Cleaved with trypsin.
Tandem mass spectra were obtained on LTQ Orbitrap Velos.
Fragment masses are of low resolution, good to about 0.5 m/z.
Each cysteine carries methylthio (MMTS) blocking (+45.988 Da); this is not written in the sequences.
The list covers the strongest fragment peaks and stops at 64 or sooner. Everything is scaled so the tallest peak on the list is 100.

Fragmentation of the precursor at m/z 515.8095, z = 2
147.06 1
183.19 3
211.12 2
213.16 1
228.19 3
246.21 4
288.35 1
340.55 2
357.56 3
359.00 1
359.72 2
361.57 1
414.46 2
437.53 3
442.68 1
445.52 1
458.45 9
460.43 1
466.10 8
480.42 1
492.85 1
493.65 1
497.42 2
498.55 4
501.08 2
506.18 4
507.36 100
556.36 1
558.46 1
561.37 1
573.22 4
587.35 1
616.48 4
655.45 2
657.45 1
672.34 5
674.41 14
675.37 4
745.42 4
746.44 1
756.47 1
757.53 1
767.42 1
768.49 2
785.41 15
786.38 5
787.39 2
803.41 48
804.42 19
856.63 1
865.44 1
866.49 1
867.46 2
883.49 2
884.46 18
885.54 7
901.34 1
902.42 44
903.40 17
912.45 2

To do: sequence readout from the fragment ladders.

For the precursor at m/z 515.8095 in charge state 2+, the neutral mass is 1029.604 Da.

y ladder, read from the C-terminal end, beginning with water plus a proton (19.018):
y2 246.21: +227.19 = a gap consistent with A + R, or K/Q + V, or L/I + N
y4 458.45: +212.24 = a gap consistent with D + P, or L/I + V
y6 674.41: +215.96 = a gap consistent with D + T, or E + S
y7 803.41: +129.00 = E
y8 902.42: +99.01 = V
From: last y ion; to: whole peptide (MH+); difference: 128.19 = K/Q

b ladder, starting at 1.007 for a proton, read from the N-terminus:
b(n) 573.22: +572.21 = residues not identified by this step
b(n) 672.34: +99.12 = V
b(n) 785.41: +113.07 = L/I
b(n) 884.46: +99.05 = V
The gap from the last b ion to the whole peptide (MH+, less water) is 128.14, which corresponds to K/Q

These steps get as far as (K/Q)VE<gap 215.96>VLV(K/Q), leaving the gaps open. Leu and Ile weigh the same, so both are written L.

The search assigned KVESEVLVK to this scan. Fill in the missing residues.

215.96 = SE (calculated 216.075)
Its calculated mass is 1029.607 Da, and the precursor gives 1029.604.

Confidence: firm
Matched peaks: 803.41 y7+, 902.42 y8+, 804.42 y7+ isotope, 884.46 b8+, 903.40 y8+ isotope, 785.41 b7+, 674.41 y6+, 458.45 y4+, 672.34 b6+, 675.37 y6+ isotope, 246.21 y2+, 573.22 b5+, 768.49 b7-NH3+